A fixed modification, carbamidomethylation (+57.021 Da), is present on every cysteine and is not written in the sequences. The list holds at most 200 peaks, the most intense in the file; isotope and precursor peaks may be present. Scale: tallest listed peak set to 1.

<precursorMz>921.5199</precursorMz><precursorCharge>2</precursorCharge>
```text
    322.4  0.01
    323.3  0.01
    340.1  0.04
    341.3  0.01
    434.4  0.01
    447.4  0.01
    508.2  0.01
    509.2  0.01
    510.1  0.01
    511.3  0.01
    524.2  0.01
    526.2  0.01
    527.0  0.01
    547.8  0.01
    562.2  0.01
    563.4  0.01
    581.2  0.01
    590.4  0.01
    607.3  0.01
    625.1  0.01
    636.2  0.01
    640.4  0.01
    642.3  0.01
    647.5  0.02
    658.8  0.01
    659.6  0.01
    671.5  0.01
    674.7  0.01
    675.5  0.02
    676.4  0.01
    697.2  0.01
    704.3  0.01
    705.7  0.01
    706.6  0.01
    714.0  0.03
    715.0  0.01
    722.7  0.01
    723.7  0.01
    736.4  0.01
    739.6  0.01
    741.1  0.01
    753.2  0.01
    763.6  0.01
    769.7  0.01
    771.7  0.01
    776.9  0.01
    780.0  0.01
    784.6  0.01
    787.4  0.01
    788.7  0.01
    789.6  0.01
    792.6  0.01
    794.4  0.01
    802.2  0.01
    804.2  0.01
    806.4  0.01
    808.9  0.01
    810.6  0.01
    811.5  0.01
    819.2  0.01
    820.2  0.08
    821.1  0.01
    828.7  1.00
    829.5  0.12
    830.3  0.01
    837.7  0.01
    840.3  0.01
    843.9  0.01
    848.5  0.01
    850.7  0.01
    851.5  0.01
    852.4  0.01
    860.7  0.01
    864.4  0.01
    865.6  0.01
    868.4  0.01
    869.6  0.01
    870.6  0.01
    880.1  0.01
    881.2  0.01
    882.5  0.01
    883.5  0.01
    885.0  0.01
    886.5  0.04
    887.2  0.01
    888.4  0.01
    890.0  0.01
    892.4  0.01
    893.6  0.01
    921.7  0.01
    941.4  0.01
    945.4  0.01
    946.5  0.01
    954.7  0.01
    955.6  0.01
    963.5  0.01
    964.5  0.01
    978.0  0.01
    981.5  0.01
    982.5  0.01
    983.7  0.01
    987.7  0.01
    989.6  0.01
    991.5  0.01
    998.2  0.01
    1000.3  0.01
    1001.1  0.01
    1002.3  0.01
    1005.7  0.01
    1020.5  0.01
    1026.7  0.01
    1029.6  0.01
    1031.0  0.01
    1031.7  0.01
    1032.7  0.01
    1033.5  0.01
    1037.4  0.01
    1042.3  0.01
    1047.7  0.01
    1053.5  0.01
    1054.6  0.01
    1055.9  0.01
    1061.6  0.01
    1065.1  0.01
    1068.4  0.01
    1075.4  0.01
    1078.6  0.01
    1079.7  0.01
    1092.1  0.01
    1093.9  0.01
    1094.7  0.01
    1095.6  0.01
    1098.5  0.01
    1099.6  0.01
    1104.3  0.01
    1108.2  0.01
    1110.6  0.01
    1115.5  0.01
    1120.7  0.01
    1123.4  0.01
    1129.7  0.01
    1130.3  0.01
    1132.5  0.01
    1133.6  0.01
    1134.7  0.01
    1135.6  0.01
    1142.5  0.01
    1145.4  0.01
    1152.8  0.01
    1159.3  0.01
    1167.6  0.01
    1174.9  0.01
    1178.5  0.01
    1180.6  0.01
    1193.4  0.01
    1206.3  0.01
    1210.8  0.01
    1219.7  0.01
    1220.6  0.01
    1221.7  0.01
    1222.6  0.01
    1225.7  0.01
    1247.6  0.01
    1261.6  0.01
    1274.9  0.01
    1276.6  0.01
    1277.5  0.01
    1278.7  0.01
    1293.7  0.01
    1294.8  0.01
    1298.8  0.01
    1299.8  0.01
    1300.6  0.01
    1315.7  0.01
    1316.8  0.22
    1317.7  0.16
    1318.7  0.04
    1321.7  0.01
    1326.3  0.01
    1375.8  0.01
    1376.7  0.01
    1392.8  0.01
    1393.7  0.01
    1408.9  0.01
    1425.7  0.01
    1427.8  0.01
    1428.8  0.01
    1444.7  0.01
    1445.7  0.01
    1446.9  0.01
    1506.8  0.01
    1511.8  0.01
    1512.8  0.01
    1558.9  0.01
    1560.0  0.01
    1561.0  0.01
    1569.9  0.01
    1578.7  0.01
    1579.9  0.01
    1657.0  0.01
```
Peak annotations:
y12+ 1316.8
y15++ +PNQ 828.7
y13-H2O++ 714.0
y12+ M+1 1317.7
Putative IDs: {"SVPNQPSTNEILQAVLK[Label:2H(4)]": "99%"}
Formula: C80H132[2H]4N22O27; Intensity explained: 50%; Bond coverage: 2 of 16; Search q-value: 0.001; Protein: Proteasome adapter and scaffold protein ECM29 (ECPAS, Q5VYK3); Residues: 1606-1622; Protein's organism: Homo sapiens; Stretches of unproven order: S1-V2, P3-Q5, P6-K17

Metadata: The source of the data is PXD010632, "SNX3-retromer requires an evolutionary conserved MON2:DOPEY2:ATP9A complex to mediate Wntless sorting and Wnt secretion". The biological source of the sample is Homo sapiens. Experimental condition: strain: RPE-1; material: cell lysate; extract: GFP nanotrap immunoprecipitation; silac channels: GFP (light), GFP-SNX3 (medium), GFP-SNX12 (heavy). Proteins were cut into peptides with trypsin. Acquisition: CID on LTQ Orbitrap Velos. Fragment masses are of low resolution, good to about 0.5 m/z.